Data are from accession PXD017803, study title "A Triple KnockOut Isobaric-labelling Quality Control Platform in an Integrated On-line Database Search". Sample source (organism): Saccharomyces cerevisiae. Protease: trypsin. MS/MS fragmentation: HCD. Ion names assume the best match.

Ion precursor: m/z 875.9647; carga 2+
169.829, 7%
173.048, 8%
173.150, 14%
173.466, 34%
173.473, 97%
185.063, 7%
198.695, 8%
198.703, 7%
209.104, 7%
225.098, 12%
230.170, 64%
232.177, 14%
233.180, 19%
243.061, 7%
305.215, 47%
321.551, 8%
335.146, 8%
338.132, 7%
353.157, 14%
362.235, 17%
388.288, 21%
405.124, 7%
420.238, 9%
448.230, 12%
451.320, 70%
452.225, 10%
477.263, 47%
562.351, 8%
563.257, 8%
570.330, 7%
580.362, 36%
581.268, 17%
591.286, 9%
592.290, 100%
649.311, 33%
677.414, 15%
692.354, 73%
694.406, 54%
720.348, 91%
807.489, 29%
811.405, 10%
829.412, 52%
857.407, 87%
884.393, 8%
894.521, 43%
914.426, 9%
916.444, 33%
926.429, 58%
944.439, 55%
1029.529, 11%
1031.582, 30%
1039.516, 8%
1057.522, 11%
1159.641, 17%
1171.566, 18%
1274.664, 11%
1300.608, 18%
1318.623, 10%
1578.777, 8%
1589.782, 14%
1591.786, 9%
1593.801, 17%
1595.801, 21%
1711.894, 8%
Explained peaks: 592.290: b3, 720.348: b5, 857.407: b6, 692.354: a5, 451.320: y1, 926.429: b7-H2O, 944.439: b7, 694.406: y3, 829.412: a6, 305.215: intact tag, 477.263: b2, 894.521: y5, 580.362: y2, 649.311: b4, 916.444: a7, 1031.582: y6, 807.489: y4, 1171.566: b9, 1300.608: b10, 362.235: b1, 1159.641: y8, 353.157: internal GAHS, 225.098: internal HS, 1057.522: b8, 1029.529: a8, 1274.664: y9, 452.225: internal HSIN, 1039.516: b8-H2O, 562.351: y2-H2O, 209.104: internal AH
Plausible peptides:
1. [iTRAQ8plex]-GDDGAHSINEK[iTRAQ8plex]: 99%
Monoisotopic mass: 1749.9107 Da; Error: +2.4 ppm; Share of listed intensity explained: 68%; Bond coverage: 10 of 10; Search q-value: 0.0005; From protein: Cys-Gly metallodipeptidase DUG1 (DUG1, P43616); Protein positions: 445-455; Order taken from the database: none